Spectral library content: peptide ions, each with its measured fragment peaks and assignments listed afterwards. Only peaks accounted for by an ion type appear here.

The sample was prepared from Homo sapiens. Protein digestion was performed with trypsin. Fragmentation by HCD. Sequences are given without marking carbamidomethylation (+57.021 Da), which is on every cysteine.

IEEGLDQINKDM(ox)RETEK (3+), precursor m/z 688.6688
(102.06, 150) imm E
(129.10, 592) y1-H2O
(130.09, 127) y1-NH3
(147.11, 265) y1
(215.14, 1000) a2
(243.13, 709) b2
(405.20, 67) y6(2+)
(645.31, 68) y5-NH3
(662.35, 41) y5
(704.34, 121) y11(2+)
(729.86, 56) y12-CH4SO(2+)
(745.38, 43) y6-CH4SO
(761.86, 213) y12(2+)
(809.38, 121) y6
(838.39, 44) y14-NH3(2+)
(846.91, 426) y14(2+)
(879.44, 279) y15-CH4SO(2+)
(902.44, 401) y15-H2O(2+)
(911.44, 723) y15(2+)
(975.96, 441) y16(2+)
Confidence: near certain, 99%

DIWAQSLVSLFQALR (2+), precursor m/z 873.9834
(101.07, 186) imm Q
(120.08, 651) imm F
(157.13, 109) internal-AL-CO
(159.09, 1000) imm W
(175.12, 196) y1
(185.13, 101) internal-AL
(201.12, 332) a2
(229.12, 148) b2
(258.12, 98) internal-WA
(288.20, 77) y2
(359.24, 105) y3
(386.18, 106) internal-WAQ
(415.20, 284) b3
(486.24, 236) b4
(634.37, 252) y5
(747.45, 173) y6
(834.49, 648) y7
(933.55, 576) y8
(1133.68, 539) y10
(1244.70, 90) y11-NH3
(1261.73, 333) y11
(1332.77, 252) y12
(1333.77, 254) y12 M+1
Confidence: near certain, 99%

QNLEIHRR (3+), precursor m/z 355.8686
(101.07, 115) a1
(102.06, 49) imm E
(110.07, 96) imm H
(112.09, 88) imm R-NH3
(166.11, 49) y2(2+)
(175.12, 308) y1
(215.14, 29) internal-LE-CO
(225.10, 92) b2-H2O
(226.08, 98) b2-NH3
(226.13, 63) y3-NH3(2+)
(234.64, 255) y3(2+)
(243.13, 23) internal-LE
(282.67, 65) y4-NH3(2+)
(291.18, 757) y4(2+)
(331.22, 16) y2
(338.19, 79) b3-H2O
(339.17, 55) b3-NH3
(346.70, 286) y5-H2O(2+)
(349.86, 1000) p-H2O(3+)
(403.73, 26) y6-NH3(2+)
(412.25, 590) y6(2+)
(437.24, 30) b7-H2O(2+)
(446.24, 48) b7(2+)
(451.25, 72) y3-NH3
(460.75, 115) y7-NH3(2+)
(467.22, 68) b4-H2O
(469.27, 246) y7(2+)
(564.33, 27) y4-NH3
Confidence: near certain, 99%